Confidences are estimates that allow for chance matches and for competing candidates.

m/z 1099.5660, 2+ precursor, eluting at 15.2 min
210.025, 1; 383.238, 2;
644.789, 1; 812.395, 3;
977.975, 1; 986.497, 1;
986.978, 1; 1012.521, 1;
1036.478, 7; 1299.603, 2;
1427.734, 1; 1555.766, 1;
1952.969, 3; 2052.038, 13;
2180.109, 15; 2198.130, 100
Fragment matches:
383.238 → y3
812.395 → y7
1299.603 → y11
1427.734 → y12
1555.766 → y13
986.497 → y17 2+
1952.969 → b17
2052.038 → b18
977.975 → y17-NH3 2+
2198.130 → parent
Assignment: IISSIEQKEETKGNEEHVK (prob. 90%)
Chemical formula: C93H156N26O35
Monoisotopic mass: 2197.1226 Da
Mass error: -2.4 ppm
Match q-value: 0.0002
From protein: 14-3-3 domain-containing protein (ACA1_198710, L8H373)
Protein positions: 125-143
Precursor neutral mass: 2197.117 Da

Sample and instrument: In terms of species, the sample is from Acanthamoeba castellanii str. Neff. Cysts bead-beaten, cyst walls purified on Percoll gradient and membrane filtration, reduced, alkylated, trypsin or chymotrypsin digestion; C18 nanoUPLC, 2-40% ACN gradient 40 or 90 min, Q Exactive or Q Exactive HF, data-dependent. Conditions of this sample: strain: Neff; material: purified mature cyst walls. Proteins were digested with trypsin.